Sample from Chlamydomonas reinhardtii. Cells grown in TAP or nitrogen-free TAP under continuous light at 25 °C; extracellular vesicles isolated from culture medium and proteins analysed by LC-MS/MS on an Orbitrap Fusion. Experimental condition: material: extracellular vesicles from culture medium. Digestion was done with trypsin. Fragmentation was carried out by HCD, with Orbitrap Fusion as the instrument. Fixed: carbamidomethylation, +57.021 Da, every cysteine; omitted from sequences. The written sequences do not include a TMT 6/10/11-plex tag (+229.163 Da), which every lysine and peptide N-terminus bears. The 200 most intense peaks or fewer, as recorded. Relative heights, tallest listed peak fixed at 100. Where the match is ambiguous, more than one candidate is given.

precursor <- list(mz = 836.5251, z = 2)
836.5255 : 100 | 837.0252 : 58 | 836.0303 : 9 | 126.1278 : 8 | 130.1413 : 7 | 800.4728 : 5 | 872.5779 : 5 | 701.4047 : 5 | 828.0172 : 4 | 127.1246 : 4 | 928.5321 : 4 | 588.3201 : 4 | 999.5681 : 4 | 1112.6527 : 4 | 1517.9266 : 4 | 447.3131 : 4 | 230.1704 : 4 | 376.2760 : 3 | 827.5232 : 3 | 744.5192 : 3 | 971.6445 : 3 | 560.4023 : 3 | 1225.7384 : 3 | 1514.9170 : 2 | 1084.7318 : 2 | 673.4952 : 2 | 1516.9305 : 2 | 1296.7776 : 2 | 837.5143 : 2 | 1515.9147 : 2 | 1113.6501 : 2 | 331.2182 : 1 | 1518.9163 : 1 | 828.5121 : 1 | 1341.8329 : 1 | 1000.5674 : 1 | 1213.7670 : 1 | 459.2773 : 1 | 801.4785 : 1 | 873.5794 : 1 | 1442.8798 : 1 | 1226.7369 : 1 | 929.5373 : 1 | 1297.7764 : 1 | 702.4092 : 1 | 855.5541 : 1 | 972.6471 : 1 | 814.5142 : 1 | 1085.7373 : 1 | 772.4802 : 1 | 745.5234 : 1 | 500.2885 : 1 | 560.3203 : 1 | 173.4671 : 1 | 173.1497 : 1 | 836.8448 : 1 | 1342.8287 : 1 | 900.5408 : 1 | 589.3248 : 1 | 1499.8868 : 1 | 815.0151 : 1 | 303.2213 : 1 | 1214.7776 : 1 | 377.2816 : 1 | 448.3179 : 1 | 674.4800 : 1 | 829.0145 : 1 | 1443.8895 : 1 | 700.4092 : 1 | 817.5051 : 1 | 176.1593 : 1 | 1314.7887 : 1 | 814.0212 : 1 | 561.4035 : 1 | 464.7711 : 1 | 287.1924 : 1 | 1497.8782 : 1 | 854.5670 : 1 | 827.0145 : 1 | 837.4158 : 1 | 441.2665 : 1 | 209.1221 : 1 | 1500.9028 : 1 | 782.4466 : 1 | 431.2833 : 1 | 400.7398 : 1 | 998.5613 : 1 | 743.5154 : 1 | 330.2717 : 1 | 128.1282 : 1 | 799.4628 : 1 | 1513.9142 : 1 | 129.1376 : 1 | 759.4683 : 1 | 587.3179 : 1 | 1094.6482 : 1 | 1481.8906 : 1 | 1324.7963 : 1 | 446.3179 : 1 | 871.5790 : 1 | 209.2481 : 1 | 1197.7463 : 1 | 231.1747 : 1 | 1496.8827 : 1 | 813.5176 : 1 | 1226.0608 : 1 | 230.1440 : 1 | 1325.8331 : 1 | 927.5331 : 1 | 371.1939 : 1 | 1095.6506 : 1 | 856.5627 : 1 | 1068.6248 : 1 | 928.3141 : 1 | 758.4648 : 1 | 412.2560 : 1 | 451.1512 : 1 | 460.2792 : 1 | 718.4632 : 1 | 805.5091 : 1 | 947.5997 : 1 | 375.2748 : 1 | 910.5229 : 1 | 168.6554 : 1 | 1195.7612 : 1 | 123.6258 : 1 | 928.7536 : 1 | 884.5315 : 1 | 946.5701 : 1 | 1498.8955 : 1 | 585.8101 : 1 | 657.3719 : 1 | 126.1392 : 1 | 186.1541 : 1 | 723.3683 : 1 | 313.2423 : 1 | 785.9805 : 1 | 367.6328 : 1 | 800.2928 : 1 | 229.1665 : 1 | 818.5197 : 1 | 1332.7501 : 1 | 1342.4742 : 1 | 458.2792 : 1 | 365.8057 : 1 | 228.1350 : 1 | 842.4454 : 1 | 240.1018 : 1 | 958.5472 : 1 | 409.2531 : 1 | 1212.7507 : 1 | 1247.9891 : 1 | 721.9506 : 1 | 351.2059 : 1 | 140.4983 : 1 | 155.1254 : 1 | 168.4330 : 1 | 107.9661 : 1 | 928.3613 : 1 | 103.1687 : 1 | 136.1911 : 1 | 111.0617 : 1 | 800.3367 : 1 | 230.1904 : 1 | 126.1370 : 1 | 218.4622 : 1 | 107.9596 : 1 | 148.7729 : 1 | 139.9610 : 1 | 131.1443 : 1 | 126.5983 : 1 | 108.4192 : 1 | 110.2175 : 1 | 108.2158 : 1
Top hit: TQELVQALLAK (confident)
Molecular formula: C70[13C]8H136N16[15N]2O21; Precursor error: +1.2 ppm; Intensity explained: 86%; Cleavages seen: 10 of 10; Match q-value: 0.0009; Organism: Chlamydomonas reinhardtii
Matched peaks: 126.1278 (tag reporter), 126.1370 (tag reporter), 127.1246 (tag reporter), 128.1282 (tag reporter), 129.1376 (tag reporter), 130.1413 (tag reporter), 131.1443 (tag reporter), 228.1350 (int VQ), 230.1704 (intact tag), 231.1747 (intact tag M+1), 303.2213 (a1), 331.2182 (b1), 371.1939 (int QEL), 376.2760 (y1), 377.2816 (y1 M+1), 412.2560 (int LVQA), 431.2833 (a2), 441.2665 (b2-H2O), 447.3131 (y2), 448.3179 (y2 M+1), 459.2773 (b2), 460.2792 (b2 M+1), 560.3203 (a3), 560.4023 (y3), 561.4035 (y3 M+1), 588.3201 (b3), 589.3248 (b3 M+1), 701.4047 (b4), 702.4092 (b4 M+1), 744.5192 (y5), 745.5234 (y5 M+1), 772.4802 (a5), 800.4728 (b5), 801.4785 (b5 M+1), 827.5232 (parent-H2O^2+), 828.0172 (parent-NH3^2+), 828.5121 (parent-NH3^2+ M+1), 829.0145 (parent-NH3^2+ M+2), 836.5255 (parent^2+), 837.0252 (parent^2+ M+1), 855.5541 (y6-NH3), 856.5627 (y6-NH3 M+1), 872.5779 (y6), 873.5794 (y6 M+1), 900.5408 (a6), 910.5229 (b6-H2O), 928.5321 (b6), 929.5373 (b6 M+1), 971.6445 (y7), 972.6471 (y7 M+1), 999.5681 (b7), 1000.5674 (b7 M+1), 1084.7318 (y8), 1085.7373 (y8 M+1), 1094.6482 (b8-H2O), 1095.6506 (b8-H2O M+1), 1112.6527 (b8), 1113.6501 (b8 M+1), 1195.7612 (y9-H2O), 1197.7463 (a9), 1213.7670 (y9), 1214.7776 (y9 M+1), 1225.7384 (b9), 1226.7369 (b9 M+1), 1296.7776 (b10), 1297.7764 (b10 M+1), 1324.7963 (y10-NH3), 1341.8329 (y10), 1342.8287 (y10 M+1)